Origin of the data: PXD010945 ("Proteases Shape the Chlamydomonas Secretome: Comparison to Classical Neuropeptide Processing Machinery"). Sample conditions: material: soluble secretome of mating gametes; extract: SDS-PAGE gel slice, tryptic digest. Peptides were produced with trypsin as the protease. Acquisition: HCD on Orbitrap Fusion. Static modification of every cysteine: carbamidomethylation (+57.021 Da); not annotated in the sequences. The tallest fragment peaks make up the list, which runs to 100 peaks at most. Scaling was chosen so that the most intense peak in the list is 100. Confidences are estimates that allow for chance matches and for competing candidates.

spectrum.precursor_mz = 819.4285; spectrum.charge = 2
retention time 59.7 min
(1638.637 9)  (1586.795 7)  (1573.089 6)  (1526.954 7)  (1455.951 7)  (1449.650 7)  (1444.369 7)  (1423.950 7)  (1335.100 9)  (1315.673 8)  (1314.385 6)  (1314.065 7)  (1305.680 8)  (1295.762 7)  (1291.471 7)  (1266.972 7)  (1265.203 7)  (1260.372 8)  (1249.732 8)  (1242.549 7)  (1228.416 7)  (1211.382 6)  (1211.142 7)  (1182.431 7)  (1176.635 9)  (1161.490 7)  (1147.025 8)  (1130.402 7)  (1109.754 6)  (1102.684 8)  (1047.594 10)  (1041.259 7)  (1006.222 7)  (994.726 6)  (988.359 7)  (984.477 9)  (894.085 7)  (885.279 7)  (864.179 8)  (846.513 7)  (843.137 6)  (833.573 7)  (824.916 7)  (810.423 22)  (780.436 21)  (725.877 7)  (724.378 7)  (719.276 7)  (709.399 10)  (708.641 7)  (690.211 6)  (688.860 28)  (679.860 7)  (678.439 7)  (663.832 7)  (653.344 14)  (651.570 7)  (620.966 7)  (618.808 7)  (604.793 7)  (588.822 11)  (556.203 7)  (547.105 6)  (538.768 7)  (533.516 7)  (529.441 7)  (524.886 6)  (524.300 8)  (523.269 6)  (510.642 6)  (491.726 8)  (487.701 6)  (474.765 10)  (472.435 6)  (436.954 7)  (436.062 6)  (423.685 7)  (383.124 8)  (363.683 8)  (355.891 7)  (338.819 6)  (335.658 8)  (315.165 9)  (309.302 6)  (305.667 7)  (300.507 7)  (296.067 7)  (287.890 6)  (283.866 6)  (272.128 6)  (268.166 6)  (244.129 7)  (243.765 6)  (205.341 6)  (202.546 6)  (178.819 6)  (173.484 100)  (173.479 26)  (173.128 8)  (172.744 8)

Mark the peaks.
709.399 (b7), 780.436 (b8 +A), 474.765 (b10 2+ +PA), 1047.594 (b11 +V), 524.300 (b11 2+), 1176.635 (b12 +E), 588.822 (b12 2+), 1305.680 (b13 +E), 653.344 (b13 2+), 688.860 (b14 2+ +A), 724.378 (b15 2+ +A), 244.129 (y3-H2O), 315.165 (y4-H2O), 679.860 (b14-H2O 2+), 810.423 (prec-H2O 2+), 268.166 (internal PAV)

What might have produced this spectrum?
IERPAAAAPAVEEAATA
Est. probability: 99%

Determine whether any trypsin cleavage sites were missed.
Count: 0.